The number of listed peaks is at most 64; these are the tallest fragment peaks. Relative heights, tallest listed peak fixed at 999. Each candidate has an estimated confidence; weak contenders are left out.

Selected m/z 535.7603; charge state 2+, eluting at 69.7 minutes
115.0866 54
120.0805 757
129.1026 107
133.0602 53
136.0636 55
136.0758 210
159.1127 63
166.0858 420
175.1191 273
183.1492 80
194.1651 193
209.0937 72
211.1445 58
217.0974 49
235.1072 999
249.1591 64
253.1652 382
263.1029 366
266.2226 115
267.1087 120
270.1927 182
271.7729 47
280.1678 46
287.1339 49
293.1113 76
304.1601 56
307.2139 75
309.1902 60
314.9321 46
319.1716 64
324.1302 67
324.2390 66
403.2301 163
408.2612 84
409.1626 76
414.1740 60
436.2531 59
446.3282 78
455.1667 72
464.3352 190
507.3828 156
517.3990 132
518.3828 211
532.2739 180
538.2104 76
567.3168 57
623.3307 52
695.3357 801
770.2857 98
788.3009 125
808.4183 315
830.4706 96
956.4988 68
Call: DFIYEVER
Estimated confidence: 99%
Not ruled out: -
PTMs: none | Precursor error: -1.8 ppm | Cleavages seen: 6 of 7 | Organism: Cupriavidus metallidurans | Neutral mass: 1069.506 Da | Order not shown by the fragments: D1-F2
Peak identities: imm. F (120.0805), imm. Y (136.0758), y1 (175.1191), a2 (235.1072), b2 (263.1029), y2-NH3 (287.1339), internal YE (293.1113), y2 (304.1601), y3 (403.2301), y4 (532.2739), y5 (695.3357), y6 (808.4183)

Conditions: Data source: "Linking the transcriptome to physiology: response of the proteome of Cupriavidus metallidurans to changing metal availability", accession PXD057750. Organism of origin: Cupriavidus metallidurans CH34. Protein digestion was performed with trypsin. Precursors were fragmented using HCD; instrument: Orbitrap Exploris 480.